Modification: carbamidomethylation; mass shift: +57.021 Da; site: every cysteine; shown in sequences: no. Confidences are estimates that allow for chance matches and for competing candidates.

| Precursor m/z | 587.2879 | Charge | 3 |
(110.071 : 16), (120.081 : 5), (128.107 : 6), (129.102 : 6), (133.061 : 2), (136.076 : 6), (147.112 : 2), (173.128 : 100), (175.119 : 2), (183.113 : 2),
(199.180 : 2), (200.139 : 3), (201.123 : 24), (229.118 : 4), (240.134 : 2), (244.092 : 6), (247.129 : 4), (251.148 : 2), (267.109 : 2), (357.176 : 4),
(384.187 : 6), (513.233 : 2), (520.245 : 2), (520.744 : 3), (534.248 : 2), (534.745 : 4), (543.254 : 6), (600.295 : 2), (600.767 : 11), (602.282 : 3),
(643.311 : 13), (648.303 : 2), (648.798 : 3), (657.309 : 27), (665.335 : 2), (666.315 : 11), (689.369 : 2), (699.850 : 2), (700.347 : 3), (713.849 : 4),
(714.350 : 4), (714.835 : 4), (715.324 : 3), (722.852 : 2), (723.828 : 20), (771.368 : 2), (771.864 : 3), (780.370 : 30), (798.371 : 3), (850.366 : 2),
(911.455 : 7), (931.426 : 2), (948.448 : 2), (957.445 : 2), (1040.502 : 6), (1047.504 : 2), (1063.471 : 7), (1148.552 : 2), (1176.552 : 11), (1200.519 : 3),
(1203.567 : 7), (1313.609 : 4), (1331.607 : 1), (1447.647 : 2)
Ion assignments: [(110.071, "imm. H"), (136.076, "imm. Y"), (173.128, "a2+"), (183.113, "b2-H2O+"), (201.123, "b2+"), (229.118, "y2-H2O+"), (244.092, "internal-DQ"), (247.129, "y2+"), (251.148, "internal-HL"), (267.109, "internal-EH"), (357.176, "internal-IDQ"), (384.187, "y3+"), (513.233, "y4+"), (602.282, "y9++"), (657.309, "y10-H2O++"), (666.315, "y10++"), (715.324, "y11-NH3++"), (723.828, "y11++"), (771.368, "y12-H2O++"), (771.864, "y12-NH3++"), (780.370, "y12++"), (798.371, "y6+"), (911.455, "y7+"), (1040.502, "y8+"), (1203.567, "y9+"), (1313.609, "y10-H2O+"), (1331.607, "y10+")]
Top candidate: SIIDQYELREEHLD, secure
Modifications: none
Chemical formula: C76H118N20O28
Calculated mass: 1758.8424 Da
Precursor error: -0.3 ppm
Intensity explained: 70%
Protein match: Beta-taxilin (TXLNB, Q8N3L3)
Residues: 284-297
Organism: Homo sapiens
Measured neutral mass: 1758.842 Da

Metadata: Sample source (organism): Homo sapiens. Dissociation method: HCD.